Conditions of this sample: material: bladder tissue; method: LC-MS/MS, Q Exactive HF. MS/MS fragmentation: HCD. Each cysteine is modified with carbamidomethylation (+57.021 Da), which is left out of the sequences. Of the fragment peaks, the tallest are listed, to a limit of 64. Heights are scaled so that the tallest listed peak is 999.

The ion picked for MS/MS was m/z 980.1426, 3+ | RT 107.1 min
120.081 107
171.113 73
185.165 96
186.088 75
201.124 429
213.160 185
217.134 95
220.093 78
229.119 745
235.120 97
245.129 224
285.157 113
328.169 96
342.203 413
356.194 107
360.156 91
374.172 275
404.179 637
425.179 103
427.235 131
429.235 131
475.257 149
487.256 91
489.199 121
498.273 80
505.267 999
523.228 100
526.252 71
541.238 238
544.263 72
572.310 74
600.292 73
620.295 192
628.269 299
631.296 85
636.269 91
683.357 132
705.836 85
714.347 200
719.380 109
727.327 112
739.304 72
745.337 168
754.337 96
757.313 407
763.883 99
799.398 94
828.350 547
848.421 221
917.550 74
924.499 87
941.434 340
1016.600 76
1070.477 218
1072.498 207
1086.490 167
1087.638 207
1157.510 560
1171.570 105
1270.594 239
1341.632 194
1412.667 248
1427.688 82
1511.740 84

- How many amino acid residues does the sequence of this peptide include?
  The peptide is 29 residues long.

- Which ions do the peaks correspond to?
  y(2) +SN at 220.09, y(4) +PS at 404.18, y(5) +H at 541.24, y(6) +S at 628.27, y(7) +E at 757.31, y(8) +A at 828.35, y(9) +I at 941.43, y(10) +E at 1070.48, y(11) +S at 1157.51, y(12) +L at 1270.59, y(13) +A at 1341.63, y(14) +A at 1412.67, y(15) +V at 1511.74, b(2) +DL at 229.12, b(3) +I at 342.20, b(4) +S at 429.24, b(5) +D at 544.26, b(6) +S at 631.30, b(7) +N at 745.34, b(10) +PMV at 1072.50, b(11) +V at 1171.57, b(14) +ANA at 1427.69, y(5)-18 at 523.23, y(7)-18 at 739.30, b(5)-18 at 526.25, b(7)-18 at 727.33, a(2) at 201.12, internal VA at 171.11, internal AN at 186.09, internal HP at 235.12, internal VAN at 285.16, internal PMV at 328.17, internal VANA at 356.19, internal AESH at 425.18, internal PMVV at 427.24, internal PMVVA at 498.27

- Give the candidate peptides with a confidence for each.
  DLISDSNPMVVANAVAALSEIAESHPSSN - 99%

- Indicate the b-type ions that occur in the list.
  b2, b3, b4, b5, b6, b7, b10, b11 and b14.

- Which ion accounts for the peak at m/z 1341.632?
  You are looking at y(13) at m/z 1341.632, which corresponds to the last 13 residues (ALSEIAESHPSSN), charge 1+.

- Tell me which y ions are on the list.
  y2, y4, y5, y6, y7, y8, y9, y10, y11, y12, y13, y14 and y15.

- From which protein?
  AP-1 complex subunit beta-1 (AP1B1, Q10567), residues 167 to 195.